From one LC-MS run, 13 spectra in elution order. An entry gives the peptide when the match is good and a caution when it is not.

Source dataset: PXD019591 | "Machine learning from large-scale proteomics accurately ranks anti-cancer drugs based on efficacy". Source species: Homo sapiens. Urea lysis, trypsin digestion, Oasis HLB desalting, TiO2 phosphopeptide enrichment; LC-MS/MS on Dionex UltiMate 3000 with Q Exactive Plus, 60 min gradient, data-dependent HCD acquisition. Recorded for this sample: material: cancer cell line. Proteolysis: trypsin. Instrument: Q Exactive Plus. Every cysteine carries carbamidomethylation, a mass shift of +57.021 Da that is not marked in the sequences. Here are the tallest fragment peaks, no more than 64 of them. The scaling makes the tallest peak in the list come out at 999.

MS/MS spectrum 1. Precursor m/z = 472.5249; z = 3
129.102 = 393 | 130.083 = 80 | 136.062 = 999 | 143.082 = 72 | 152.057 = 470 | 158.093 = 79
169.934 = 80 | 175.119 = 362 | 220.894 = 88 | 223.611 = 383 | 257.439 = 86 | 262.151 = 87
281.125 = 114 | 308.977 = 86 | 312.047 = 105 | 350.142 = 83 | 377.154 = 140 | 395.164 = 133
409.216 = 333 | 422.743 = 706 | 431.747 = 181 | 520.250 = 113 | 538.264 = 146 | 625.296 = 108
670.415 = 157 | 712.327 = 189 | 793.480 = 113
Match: HSST[Phospho]PNSSEFSR (45%); alternatively HS[Phospho]STPNSSEFSR (30%); alternatively HSS[Phospho]TPNSSEFSR (20%)
Fragment ions, taking the likeliest candidate:
175.119,y1
262.151,y2
409.216,y3
538.264,y4
625.296,y5
712.327,y6
158.093,y1-NH3
520.250,y4-H2O
395.164,b4-H3PO4

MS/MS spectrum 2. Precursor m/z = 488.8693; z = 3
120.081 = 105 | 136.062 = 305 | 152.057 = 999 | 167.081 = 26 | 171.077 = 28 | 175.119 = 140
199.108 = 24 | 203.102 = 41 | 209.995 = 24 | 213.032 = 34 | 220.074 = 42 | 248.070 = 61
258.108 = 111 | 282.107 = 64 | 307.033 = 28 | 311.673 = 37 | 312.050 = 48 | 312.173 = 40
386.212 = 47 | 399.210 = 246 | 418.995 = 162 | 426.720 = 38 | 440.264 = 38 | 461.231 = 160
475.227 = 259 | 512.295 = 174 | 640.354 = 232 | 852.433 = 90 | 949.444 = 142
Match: SCTPS[Phospho]PDQISHR (90%); alternatively SCT[Phospho]PSPDQISHR (10%)
Fragment ions, taking the likeliest candidate:
175.119,y1
399.210,y3
512.295,y4
640.354,y5
852.433,y7
426.720,y7^2
248.070,b2
311.673,y5-H2O^2
461.231,y8-H3PO4^2
220.074,a2

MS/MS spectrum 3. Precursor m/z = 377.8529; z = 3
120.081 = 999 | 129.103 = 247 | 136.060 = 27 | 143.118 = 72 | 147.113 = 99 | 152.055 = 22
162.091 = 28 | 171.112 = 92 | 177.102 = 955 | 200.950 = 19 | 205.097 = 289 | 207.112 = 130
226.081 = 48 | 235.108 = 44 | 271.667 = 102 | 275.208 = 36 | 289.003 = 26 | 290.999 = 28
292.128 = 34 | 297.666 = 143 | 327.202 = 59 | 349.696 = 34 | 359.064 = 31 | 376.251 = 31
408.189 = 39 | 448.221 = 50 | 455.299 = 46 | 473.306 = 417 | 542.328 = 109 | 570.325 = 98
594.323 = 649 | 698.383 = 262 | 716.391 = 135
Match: LGFSSS[Phospho]PTKK (95%)
Fragment ions:
147.113,y1
275.208,y2
376.251,y3
473.306,y4
171.112,b2
129.103,y1-H2O
455.299,y4-H2O
542.328,y5-H3PO4
271.667,y5-H3PO4^2
716.391,y7-H3PO4
143.118,a2
292.128,int. GFS
327.202,int. PTK
120.081,immonium F

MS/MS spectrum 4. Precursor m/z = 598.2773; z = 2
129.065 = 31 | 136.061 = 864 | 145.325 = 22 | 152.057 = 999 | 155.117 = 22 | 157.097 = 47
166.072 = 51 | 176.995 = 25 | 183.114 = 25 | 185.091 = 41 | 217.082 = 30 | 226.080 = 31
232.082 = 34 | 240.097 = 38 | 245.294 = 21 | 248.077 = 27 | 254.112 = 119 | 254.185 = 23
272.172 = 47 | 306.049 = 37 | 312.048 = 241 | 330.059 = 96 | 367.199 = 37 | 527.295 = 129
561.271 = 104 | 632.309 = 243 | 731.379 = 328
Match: SPS[Phospho]IVASNQGR (80%); alternatively S[Phospho]PSIVASNQGR (15%)
Fragment ions, taking the likeliest candidate:
561.271,y5
632.309,y6
731.379,y7
185.091,b2
254.112,b3-H3PO4
367.199,b4-H3PO4
157.097,a2

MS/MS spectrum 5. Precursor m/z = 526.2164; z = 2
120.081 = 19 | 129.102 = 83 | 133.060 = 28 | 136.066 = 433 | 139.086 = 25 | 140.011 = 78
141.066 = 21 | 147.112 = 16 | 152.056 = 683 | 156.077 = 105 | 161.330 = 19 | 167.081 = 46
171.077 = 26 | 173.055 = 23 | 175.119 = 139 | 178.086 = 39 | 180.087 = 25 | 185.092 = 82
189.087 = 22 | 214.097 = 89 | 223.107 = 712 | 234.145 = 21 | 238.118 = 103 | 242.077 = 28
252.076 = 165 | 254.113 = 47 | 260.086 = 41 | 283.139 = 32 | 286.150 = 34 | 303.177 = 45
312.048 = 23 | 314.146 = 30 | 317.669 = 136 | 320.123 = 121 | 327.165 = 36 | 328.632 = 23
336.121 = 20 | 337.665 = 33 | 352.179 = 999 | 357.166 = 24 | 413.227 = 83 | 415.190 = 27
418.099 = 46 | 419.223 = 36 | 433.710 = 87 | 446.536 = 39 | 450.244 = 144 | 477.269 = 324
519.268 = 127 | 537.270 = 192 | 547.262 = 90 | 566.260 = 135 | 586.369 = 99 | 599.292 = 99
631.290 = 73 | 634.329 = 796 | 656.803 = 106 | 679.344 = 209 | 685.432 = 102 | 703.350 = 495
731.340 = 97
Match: SYS[Phospho]PSFQR (99%)
Fragment ions:
175.119,y1
303.177,y2
450.244,y3
537.270,y4
634.329,y5
317.669,y5^2
418.099,b3
286.150,y2-NH3
519.268,y4-H2O
703.350,y6-H3PO4
352.179,y6-H3PO4^2
433.710,y7-H3PO4^2
320.123,b3-H3PO4
223.107,a2
167.081,int. PS-H2O
185.092,int. PS
120.081,immonium F

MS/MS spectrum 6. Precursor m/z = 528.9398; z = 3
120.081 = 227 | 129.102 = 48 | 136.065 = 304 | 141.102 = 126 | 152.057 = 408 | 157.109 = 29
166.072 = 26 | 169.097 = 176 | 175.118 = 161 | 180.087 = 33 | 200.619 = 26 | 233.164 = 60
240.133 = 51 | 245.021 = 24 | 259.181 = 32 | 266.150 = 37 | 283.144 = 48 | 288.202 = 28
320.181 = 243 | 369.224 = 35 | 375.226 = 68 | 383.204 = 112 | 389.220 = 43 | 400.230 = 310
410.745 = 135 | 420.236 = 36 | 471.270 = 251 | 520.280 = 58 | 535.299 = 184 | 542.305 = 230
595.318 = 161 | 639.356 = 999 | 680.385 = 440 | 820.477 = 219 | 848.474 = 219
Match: LFRPPS[Phospho]PAPAAPGAR (99%)
Fragment ions:
175.118,y1
400.230,y4
200.619,y4^2
471.270,y5
542.305,y6
639.356,y7
320.181,y7^2
157.109,y1-H2O
383.204,y4-NH3
680.385,b6-H3PO4
389.220,b7-H3PO4^2
848.474,b8-H3PO4
233.164,a2
141.102,int. PA-CO
169.097,int. PA
240.133,int. APA
266.150,int. PAP
120.081,immonium F

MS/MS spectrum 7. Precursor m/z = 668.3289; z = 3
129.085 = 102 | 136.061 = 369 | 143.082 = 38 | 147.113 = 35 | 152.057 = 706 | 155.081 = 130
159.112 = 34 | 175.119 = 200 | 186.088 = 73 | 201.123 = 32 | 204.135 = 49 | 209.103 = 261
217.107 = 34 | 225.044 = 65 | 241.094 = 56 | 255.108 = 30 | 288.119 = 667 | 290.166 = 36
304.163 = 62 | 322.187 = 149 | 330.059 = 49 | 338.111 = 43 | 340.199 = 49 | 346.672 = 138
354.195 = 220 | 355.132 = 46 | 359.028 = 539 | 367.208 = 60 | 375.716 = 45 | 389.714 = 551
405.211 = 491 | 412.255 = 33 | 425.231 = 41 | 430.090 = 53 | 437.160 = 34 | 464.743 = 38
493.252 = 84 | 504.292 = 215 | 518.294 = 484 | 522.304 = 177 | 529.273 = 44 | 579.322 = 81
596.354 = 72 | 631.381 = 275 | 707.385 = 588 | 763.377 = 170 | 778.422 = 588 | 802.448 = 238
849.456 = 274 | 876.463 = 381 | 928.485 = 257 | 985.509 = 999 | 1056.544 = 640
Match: AHLTVGQAAAGGS[Phospho]GNLLTER (99%)
Fragment ions:
175.119,y1
304.163,y2
405.211,y3
518.294,y4
631.381,y5
802.448,y7
209.103,b2
322.187,b3
522.304,b5
579.322,b6
290.166,b6^2
707.385,b7
354.195,b7^2
778.422,b8
389.714,b8^2
849.456,b9
425.231,b9^2
928.485,y9-H3PO4
464.743,y9-H3PO4^2
985.509,y10-H3PO4
493.252,y10-H3PO4^2
1056.544,y11-H3PO4
504.292,b5-H2O
143.082,int. AA
186.088,int. GQ
201.123,int. TV

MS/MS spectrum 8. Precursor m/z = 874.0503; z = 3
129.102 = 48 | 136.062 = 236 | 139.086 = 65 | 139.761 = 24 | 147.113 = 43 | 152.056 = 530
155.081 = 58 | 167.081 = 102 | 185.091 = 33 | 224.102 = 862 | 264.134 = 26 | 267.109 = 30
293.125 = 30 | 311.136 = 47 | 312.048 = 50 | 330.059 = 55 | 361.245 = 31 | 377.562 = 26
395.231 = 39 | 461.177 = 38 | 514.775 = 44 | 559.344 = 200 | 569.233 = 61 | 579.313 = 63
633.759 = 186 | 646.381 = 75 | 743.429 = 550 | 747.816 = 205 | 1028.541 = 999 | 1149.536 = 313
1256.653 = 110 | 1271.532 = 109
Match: S[Phospho]PGSGSQSSGWHEVEPGMPSPTTLK (65%); alternatively SPGS[Phospho]GSQSSGWHEVEPGMPSPTTLK (5%); alternatively SPGSGSQS[Phospho]SGWHEVEPGMPSPTTLK (5%); alternatively SPGSGSQSS[Phospho]GWHEVEPGMPSPTTLK (5%); alternatively other (20%)
Fragment ions, taking the likeliest candidate:
147.113,y1
361.245,y3
559.344,y5
646.381,y6
743.429,y7
1028.541,y10
514.775,y10^2
1256.653,y12
129.102,y1-H2O
167.081,b2-H3PO4
224.102,b3-H3PO4
311.136,b4-H3PO4
569.233,b12-H3PO4^2
633.759,b13-H3PO4^2
747.816,b15-H3PO4^2
155.081,int. PG
185.091,int. PS
267.109,int. HE

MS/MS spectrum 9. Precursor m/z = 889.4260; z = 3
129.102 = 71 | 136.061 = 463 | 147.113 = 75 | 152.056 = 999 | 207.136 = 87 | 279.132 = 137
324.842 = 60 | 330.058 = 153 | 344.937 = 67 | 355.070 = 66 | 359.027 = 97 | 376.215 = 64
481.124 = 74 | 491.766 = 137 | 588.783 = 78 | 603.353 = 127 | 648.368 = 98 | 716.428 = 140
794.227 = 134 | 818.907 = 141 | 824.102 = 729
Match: SVRPTDS[Phospho]NVS[Phospho]PAISIHEIGAVGATK (25%); alternatively S[Phospho]VRPTDSNVS[Phospho]PAISIHEIGAVGATK (25%); alternatively SVRPT[Phospho]DSNVS[Phospho]PAISIHEIGAVGATK (15%); alternatively SVRPTDSNVS[Phospho]PAIS[Phospho]IHEIGAVGATK (10%); alternatively other (25%)
Fragment ions, taking the likeliest candidate:
147.113,y1
376.215,y4
603.353,y7
716.428,y8
491.766,y10^2
648.368,y13^2
129.102,y1-H2O

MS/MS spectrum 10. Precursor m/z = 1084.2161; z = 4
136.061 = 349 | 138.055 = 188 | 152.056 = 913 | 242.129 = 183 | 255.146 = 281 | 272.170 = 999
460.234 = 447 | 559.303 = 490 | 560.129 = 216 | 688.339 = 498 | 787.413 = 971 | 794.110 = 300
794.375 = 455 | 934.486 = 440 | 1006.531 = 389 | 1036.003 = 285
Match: unknown

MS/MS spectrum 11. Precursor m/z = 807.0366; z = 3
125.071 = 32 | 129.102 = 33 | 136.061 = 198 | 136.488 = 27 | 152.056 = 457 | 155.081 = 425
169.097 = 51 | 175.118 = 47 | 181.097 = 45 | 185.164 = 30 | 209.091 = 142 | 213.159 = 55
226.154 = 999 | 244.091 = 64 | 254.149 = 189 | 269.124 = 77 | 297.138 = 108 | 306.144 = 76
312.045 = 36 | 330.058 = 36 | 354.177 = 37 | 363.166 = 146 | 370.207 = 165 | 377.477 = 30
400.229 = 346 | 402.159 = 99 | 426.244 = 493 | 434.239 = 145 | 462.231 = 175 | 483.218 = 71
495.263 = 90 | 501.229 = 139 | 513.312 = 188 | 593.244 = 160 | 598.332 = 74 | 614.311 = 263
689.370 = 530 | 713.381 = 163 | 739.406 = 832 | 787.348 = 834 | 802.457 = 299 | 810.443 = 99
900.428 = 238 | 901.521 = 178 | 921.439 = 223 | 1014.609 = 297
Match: [Gln->pyro-Glu]-QPPGVPNGPSSPTNES[Phospho]APELPQR (45%); alternatively [Gln->pyro-Glu]-QPPGVPNGPSS[Phospho]PTNESAPELPQR (30%); alternatively [Gln->pyro-Glu]-QPPGVPNGPS[Phospho]SPTNESAPELPQR (10%); alternatively [Gln->pyro-Glu]-QPPGVPNGPSSPT[Phospho]NESAPELPQR (5%)
Fragment ions, taking the likeliest candidate:
175.118,y1
400.229,y3
513.312,y4
739.406,y6
370.207,y6^2
810.443,y7
209.091,b2
306.144,b3
363.166,b4
462.231,b5
181.097,a2
434.239,a5
254.149,int. PGV
269.124,int. PNG

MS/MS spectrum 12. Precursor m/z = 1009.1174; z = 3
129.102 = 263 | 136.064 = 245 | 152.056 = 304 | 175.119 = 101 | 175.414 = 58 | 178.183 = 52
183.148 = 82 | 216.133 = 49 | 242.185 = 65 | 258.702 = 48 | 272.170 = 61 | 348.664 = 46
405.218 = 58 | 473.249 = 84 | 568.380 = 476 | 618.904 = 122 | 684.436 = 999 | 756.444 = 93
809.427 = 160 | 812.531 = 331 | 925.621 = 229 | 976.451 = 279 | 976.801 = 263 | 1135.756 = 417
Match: SKDEEEDEES[Phospho]DDADDTPILKPVSLLR (50%); alternatively SKDEEEDEESDDADDT[Phospho]PILKPVSLLR (35%); alternatively S[Phospho]KDEEEDEESDDADDTPILKPVSLLR (5%)
Fragment ions, taking the likeliest candidate:
175.119,y1
684.436,y6
812.531,y7
925.621,y8
1135.756,y10
568.380,y10^2
618.904,y11^2
216.133,b2
976.451,prec-H3PO4^3
242.185,int. LK

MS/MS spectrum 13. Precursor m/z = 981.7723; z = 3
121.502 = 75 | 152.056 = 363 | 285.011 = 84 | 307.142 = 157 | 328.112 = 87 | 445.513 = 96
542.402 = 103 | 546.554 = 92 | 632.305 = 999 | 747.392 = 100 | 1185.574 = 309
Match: TEESEPLPSCPGS[Phospho]PPLPDDLLPLDCK (40%); alternatively TEESEPLPS[Phospho]CPGSPPLPDDLLPLDCK (10%); alternatively TEES[Phospho]EPLPSCPGSPPLPDDLLPLDCK (10%); alternatively other (40%)
Fragment ions, taking the likeliest candidate:
307.142,y2
632.305,y5
1185.574,y10
328.112,int. PDD